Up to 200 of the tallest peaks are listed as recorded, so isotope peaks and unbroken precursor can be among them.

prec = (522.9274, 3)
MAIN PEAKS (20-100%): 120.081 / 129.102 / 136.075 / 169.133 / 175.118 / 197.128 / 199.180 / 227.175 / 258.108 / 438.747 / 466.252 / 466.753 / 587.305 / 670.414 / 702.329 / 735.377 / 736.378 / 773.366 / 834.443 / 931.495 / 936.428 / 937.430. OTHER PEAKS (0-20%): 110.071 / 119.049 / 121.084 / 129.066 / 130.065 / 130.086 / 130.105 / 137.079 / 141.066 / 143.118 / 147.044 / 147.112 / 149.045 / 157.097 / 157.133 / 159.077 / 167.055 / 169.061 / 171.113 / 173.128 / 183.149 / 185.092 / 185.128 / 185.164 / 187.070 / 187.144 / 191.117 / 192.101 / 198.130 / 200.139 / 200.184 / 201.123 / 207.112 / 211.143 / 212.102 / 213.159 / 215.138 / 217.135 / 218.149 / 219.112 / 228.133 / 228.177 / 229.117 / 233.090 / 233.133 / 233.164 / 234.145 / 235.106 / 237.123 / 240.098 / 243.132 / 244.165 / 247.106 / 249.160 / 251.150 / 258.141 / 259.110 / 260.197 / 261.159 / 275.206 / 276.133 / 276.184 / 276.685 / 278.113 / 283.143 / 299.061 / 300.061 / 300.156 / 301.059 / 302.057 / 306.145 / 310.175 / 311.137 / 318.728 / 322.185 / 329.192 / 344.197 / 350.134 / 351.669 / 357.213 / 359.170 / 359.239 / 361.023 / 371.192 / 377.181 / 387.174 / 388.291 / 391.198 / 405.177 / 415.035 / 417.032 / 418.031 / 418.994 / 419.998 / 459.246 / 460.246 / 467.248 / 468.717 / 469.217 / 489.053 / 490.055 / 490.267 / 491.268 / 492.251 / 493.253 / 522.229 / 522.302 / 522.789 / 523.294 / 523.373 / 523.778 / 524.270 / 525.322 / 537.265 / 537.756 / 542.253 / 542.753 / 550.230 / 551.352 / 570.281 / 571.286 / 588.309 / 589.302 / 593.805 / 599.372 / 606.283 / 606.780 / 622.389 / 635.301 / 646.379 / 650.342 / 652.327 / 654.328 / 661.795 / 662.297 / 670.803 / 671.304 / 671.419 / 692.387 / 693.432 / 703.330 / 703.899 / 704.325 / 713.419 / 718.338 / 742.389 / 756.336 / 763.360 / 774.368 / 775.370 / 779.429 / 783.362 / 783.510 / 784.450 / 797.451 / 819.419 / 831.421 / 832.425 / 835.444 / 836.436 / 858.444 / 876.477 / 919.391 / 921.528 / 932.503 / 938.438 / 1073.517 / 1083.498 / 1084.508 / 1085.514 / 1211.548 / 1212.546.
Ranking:
- LLEGAFYADQHFR [confident]
Monoisotopic mass: 1565.7627 Da
Explained intensity: 48%
Bond coverage: 10 of 12
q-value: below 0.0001
Taxon: Nasonia vitripennis
Order not shown by the fragments: G4-A5
Interpreted peaks: 175.12: y1, 322.19: y2, 459.25: y3, 587.31: y4, 702.33: y5, 351.67: y5++, 773.37: y6, 936.43: y7, 468.72: y7++, 1083.50: y8, 542.25: y8++, 1211.55: y10, 606.28: y10++, 670.80: y11++, 227.18: b2, 570.28: y4-NH3, 756.34: y6-NH3, 661.80: y11-H2O++, 718.34: y12-H2O++, 199.18: a2, 129.07: internal-GA, 159.08: internal-EG-CO, 169.06: internal-EG-H2O, 187.07: internal-EG, 191.12: internal-AF-CO, 207.11: internal-YA-CO, 215.14: internal-LE-CO, 219.11: internal-AF, 235.11: internal-YA, 240.10: internal-EGA-H2O, 243.13: internal-LE, 258.11: internal-EGA, 276.13: internal-GAF, 283.14: internal-FY-CO, 300.16: internal-LEG, 311.14: internal-FY, 350.13: internal-YAD, 371.19: internal-LEGA, 405.18: internal-EGAF, 110.07: immonium H, 120.08: immonium F, 136.08: immonium Y, 121.08: immonium F isotope, 137.08: immonium Y isotope, 200.18: a2 isotope, 228.18: b2 isotope, 259.11: internal-EGA isotope, 460.25: y3 isotope, 469.22: y7++ isotope, 542.75: y8++ isotope, 588.31: y4 isotope, 606.78: y10++ isotope, 662.30: y11-H2O++ isotope, 671.30: y11++ isotope, 703.33: y5 isotope, 774.37: y6 isotope, 775.37: y6 2nd isotope, 937.43: y7 isotope, 938.44: y7 2nd isotope, 1084.51: y8 isotope, 1085.51: y8 2nd isotope, 1212.55: y10 isotope

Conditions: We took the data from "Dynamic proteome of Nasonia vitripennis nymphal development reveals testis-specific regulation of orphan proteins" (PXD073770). Organism(s): Nasonia vitripennis. Digest: trypsin. Mass spectrometer: Q Exactive HF.